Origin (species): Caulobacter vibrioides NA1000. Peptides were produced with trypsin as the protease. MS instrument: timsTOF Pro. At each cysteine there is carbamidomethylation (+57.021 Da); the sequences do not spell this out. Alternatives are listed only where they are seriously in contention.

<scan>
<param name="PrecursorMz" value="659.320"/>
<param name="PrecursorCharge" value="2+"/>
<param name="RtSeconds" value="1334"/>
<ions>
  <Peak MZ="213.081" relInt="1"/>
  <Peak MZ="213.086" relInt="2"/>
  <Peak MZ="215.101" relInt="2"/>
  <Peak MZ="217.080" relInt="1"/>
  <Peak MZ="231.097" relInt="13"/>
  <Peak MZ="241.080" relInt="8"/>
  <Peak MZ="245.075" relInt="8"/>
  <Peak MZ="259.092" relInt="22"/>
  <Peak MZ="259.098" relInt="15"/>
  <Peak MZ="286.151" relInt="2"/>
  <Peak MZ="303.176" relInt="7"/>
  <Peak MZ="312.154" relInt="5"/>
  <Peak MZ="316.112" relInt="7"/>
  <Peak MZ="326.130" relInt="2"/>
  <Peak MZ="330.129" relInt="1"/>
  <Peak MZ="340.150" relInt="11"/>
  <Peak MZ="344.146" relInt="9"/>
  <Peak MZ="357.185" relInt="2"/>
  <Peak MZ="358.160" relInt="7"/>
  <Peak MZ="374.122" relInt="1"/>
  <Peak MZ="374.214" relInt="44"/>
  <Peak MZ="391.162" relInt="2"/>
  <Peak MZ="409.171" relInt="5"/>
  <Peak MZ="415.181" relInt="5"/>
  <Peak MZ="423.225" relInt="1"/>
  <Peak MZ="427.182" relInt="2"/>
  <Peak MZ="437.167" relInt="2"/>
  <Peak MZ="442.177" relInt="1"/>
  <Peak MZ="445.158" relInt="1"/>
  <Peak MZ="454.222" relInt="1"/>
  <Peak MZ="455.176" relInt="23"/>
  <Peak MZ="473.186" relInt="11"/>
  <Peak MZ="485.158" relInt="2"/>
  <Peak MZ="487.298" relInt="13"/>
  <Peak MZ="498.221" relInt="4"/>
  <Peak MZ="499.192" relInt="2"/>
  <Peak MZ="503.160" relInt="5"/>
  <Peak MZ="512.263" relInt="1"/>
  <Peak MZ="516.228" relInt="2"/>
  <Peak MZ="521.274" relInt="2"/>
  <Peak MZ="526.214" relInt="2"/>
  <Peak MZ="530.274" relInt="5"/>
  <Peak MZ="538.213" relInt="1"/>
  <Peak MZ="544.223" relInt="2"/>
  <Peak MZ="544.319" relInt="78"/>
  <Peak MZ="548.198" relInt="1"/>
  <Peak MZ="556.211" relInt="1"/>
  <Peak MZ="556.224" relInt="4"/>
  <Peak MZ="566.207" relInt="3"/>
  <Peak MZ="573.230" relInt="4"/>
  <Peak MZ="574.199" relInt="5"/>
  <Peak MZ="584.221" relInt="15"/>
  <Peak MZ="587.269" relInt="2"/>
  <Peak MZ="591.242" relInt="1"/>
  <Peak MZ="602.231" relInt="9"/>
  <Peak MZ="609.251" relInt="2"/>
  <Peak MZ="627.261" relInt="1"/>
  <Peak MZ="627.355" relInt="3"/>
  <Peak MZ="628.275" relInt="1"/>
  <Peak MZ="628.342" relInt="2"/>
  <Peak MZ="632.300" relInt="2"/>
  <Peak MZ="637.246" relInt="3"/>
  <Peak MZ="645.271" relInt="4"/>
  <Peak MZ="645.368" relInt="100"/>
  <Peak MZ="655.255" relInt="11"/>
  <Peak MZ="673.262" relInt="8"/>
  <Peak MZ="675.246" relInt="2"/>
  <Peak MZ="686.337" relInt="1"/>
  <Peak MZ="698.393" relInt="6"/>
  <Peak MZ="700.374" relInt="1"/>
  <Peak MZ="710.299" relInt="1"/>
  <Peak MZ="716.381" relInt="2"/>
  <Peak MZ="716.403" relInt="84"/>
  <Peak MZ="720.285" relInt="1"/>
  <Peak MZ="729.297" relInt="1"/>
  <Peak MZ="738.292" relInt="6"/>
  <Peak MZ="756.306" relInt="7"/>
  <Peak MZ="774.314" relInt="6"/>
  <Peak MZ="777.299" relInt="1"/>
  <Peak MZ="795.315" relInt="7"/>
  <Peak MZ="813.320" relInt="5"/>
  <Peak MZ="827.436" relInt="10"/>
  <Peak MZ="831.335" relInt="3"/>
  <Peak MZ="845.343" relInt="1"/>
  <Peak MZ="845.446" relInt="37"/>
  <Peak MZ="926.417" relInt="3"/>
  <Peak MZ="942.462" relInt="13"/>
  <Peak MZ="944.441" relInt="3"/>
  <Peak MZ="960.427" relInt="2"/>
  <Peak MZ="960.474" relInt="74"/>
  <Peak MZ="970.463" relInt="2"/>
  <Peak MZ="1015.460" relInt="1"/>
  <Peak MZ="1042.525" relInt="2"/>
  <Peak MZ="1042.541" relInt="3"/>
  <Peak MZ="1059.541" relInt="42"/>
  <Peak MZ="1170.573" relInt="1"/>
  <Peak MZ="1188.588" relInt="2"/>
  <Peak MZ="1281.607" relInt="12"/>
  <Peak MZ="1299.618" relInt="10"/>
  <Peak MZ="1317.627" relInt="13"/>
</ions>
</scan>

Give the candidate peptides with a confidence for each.
EEVDEATGIAQR (confidence 99%)

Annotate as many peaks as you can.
{"VD internal": 215.101, "DE-CO internal": 217.080, "a2": 231.097, "b2-H2O": 241.080, "DE internal": 245.075, "b2": 259.092, "y2-NH3": 286.151, "y2": 303.176, "DEA internal": 316.112, "b3-H2O": 340.150, "EVD internal": 344.146, "y3-NH3": 357.185, "b3": 358.160, "y3": 374.214, "VDEA internal": 415.181, "y8^2": 423.225, "b4-H2O": 455.176, "b4": 473.186, "y4": 487.298, "y10-H2O^2": 521.274, "y10^2": 530.274, "y5": 544.319, "b5-H2O": 584.221, "b5": 602.231, "y6-H2O": 627.355, "y6-NH3": 628.342, "a6": 645.271, "y6": 645.368, "b6-H2O": 655.255, "b6": 673.262, "y7-H2O": 698.393, "y7": 716.403, "b7-H2O": 756.306, "b7": 774.314, "b8-H2O": 813.320, "y8-H2O": 827.436, "b8": 831.335, "y8": 845.446, "b9-H2O": 926.417, "y9-H2O": 942.462, "y9": 960.474, "b10": 1015.460, "y10": 1059.541, "y11-H2O": 1170.573, "y11": 1188.588, "precursor": 1317.627}

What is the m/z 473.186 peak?
The identity of the m/z 473.186 peak is b4: the first 4 residues (EEVD), charge 1+.